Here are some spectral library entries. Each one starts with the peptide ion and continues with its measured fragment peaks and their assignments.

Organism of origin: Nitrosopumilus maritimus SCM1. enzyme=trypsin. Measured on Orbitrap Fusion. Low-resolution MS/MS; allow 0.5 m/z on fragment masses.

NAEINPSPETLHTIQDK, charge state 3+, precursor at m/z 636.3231
> MZ:157.15; i:20
> MZ:158.08; i:47; ion:a2
> MZ:185.11; i:22
> MZ:186.15; i:100; ion:b2
> MZ:212.19; i:24
> MZ:219.13; i:22
> MZ:228.15; i:46
> MZ:270.21; i:24
> MZ:315.17; i:82; ion:b3
> MZ:341.30; i:20
> MZ:428.25; i:17; ion:b4
> MZ:490.33; i:22
> MZ:591.36; i:92; ion:y10²⁺
> MZ:591.85; i:57
> MZ:604.46; i:19; ion:y5
> MZ:674.45; i:21; ion:y12-H2O²⁺
> MZ:675.38; i:26
> MZ:683.35; i:94; ion:y12²⁺
> MZ:683.89; i:92
> MZ:684.46; i:23
> MZ:731.96; i:20
> MZ:732.40; i:19
> MZ:740.41; i:34; ion:y13²⁺
> MZ:740.91; i:33
> MZ:741.44; i:37; ion:y6
> MZ:839.46; i:36
> MZ:852.94; i:20
> MZ:853.50; i:24
> MZ:931.54; i:76
> MZ:932.59; i:33
> MZ:955.59; i:24; ion:y8
> MZ:1024.58; i:46
> MZ:1033.66; i:28
> MZ:1044.66; i:23
> MZ:1181.72; i:92; ion:y10
> MZ:1182.66; i:60; ion:y10+i
> MZ:1183.65; i:18
> MZ:1268.72; i:17; ion:y11
> MZ:1365.80; i:24; ion:y12
> MZ:1366.82; i:29
Confidence: 0.99

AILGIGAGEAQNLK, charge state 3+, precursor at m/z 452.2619
> MZ:120.14; i:15
> MZ:129.10; i:26
> MZ:130.13; i:19
> MZ:136.14; i:12
> MZ:143.19; i:21
> MZ:147.14; i:20; ion:y1
> MZ:157.18; i:100; ion:a2
> MZ:159.09; i:25
> MZ:171.13; i:13
> MZ:173.17; i:11
> MZ:183.12; i:10
> MZ:185.19; i:34; ion:b2
> MZ:187.11; i:26
> MZ:197.21; i:11
> MZ:200.15; i:16
> MZ:201.15; i:10
> MZ:204.20; i:10
> MZ:228.19; i:15
> MZ:242.26; i:12; ion:y2-H2O
> MZ:260.27; i:12; ion:y2
> MZ:284.24; i:11
> MZ:299.23; i:20
> MZ:314.25; i:13
> MZ:355.25; i:17; ion:b4
> MZ:374.29; i:24; ion:y3
> MZ:384.28; i:14
> MZ:412.37; i:17
> MZ:485.31; i:24; ion:y4-NH3
> MZ:494.82; i:10
> MZ:502.39; i:20; ion:y4
> MZ:571.45; i:14
> MZ:573.41; i:78; ion:y5
> MZ:574.44; i:28; ion:y5+i
> MZ:684.48; i:13
> MZ:702.44; i:12; ion:y6
> MZ:759.45; i:42; ion:y7
> MZ:760.50; i:21; ion:y7+i
> MZ:830.51; i:12; ion:y8
> MZ:887.56; i:48; ion:y9
> MZ:888.50; i:28; ion:y9+i
Confidence: 0.99

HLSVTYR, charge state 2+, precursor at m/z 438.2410
> MZ:102.14; i:12
> MZ:110.15; i:83
> MZ:129.17; i:41
> MZ:130.16; i:15
> MZ:136.14; i:12; ion:imm. Y
> MZ:141.16; i:13
> MZ:147.20; i:13
> MZ:159.15; i:11
> MZ:169.19; i:17
> MZ:173.15; i:11
> MZ:175.16; i:33; ion:y1
> MZ:178.21; i:12
> MZ:197.23; i:11
> MZ:201.16; i:19
> MZ:217.21; i:17
> MZ:223.23; i:65; ion:a2
> MZ:251.22; i:42; ion:b2
> MZ:276.23; i:40
> MZ:298.21; i:15
> MZ:303.27; i:11
> MZ:336.75; i:11
> MZ:405.92; i:30
> MZ:429.29; i:9; ion:p-H2O²⁺
> MZ:459.79; i:13
> MZ:515.30; i:11
> MZ:524.32; i:12
> MZ:538.35; i:10; ion:y4 or b5
> MZ:559.82; i:22
> MZ:561.37; i:14
> MZ:608.38; i:13; ion:y5-NH3
> MZ:625.40; i:100; ion:y5
> MZ:626.41; i:35; ion:y5+i
> MZ:630.33; i:12
> MZ:633.36; i:25
> MZ:690.37; i:14
> MZ:738.50; i:56; ion:y6
> MZ:739.44; i:23; ion:y6+i
> MZ:746.45; i:19
> MZ:747.48; i:10
> MZ:805.40; i:25
Confidence: 0.99

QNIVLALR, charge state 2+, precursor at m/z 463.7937
> MZ:104.06; i:13
> MZ:110.16; i:14
> MZ:120.12; i:68
> MZ:129.10; i:16
> MZ:147.11; i:13
> MZ:175.14; i:37; ion:y1
> MZ:187.17; i:19
> MZ:196.14; i:28
> MZ:197.16; i:24
> MZ:214.16; i:20
> MZ:223.20; i:21
> MZ:224.18; i:16
> MZ:225.15; i:14
> MZ:247.15; i:17
> MZ:251.18; i:43
> MZ:272.16; i:13
> MZ:311.21; i:13
> MZ:359.27; i:29; ion:y3
> MZ:423.33; i:38
> MZ:436.28; i:37
> MZ:437.28; i:25
> MZ:454.81; i:50; ion:p-H2O²⁺
> MZ:455.32; i:38
> MZ:472.39; i:51; ion:y4
> MZ:473.35; i:16; ion:y4+i
> MZ:538.29; i:36
> MZ:567.32; i:100
> MZ:568.33; i:33
> MZ:571.47; i:40; ion:y5
> MZ:572.42; i:14; ion:y5+i
> MZ:609.29; i:72
> MZ:610.26; i:22
> MZ:634.45; i:16
> MZ:666.39; i:28
> MZ:667.46; i:14
> MZ:684.53; i:15; ion:y6
> MZ:685.38; i:70
> MZ:686.37; i:21
> MZ:722.36; i:28
> MZ:723.37; i:14
Confidence: 0.99